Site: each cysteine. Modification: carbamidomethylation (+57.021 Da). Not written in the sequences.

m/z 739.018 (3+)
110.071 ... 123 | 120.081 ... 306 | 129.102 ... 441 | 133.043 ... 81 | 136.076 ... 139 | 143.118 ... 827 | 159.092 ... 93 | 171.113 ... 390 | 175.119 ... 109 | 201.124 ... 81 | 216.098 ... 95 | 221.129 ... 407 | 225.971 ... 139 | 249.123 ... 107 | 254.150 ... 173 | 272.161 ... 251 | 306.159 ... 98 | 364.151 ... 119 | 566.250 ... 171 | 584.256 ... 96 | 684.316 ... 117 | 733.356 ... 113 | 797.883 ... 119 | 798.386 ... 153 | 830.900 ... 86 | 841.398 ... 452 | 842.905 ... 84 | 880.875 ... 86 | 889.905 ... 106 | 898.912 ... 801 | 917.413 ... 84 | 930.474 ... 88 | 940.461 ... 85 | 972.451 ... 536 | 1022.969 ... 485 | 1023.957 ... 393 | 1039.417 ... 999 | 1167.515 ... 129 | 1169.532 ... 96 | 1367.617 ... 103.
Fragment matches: 120.08 -> Imm-F | 143.12 -> a2 | 171.11 -> b2 | 175.12 -> y1 | 201.12 -> int IS | 221.13 -> int TF-CO | 249.12 -> int TF | 254.15 -> b3-H2O | 272.16 -> b3 | 306.16 -> y2 | 364.15 -> int TFD | 584.26 -> y10++ | 684.32 -> y12++ | 797.88 -> y15++ | 798.39 -> y15++ 13C | 841.40 -> y16++ | 889.91 -> y17-H2O++ | 898.91 -> y17++ | 972.45 -> y18++ | 1022.97 -> y19++ | 1039.42 -> y9 | 1167.52 -> y10
Best hit: GITFDSGGISLKPSSSMDEMR (0.98)
Formula: C92H151N25O34S2
Explained intensity: 73%
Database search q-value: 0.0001
Protein match: Cytosol aminopeptidase (lap3, A0A8D3E9H4)
Position in protein: 283-303
Taxon: Scophthalmus maximus
Precursor neutral mass: 2214.032 Da

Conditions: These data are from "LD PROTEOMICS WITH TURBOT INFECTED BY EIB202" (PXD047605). Derived from Scophthalmus maximus. The sample: material: liver lipid droplets; time: 48 hours post-injection; treatment: PBS injection (control). Protease used: trypsin. Spectra were acquired by HCD fragmentation; the instrument was Q Exactive HF.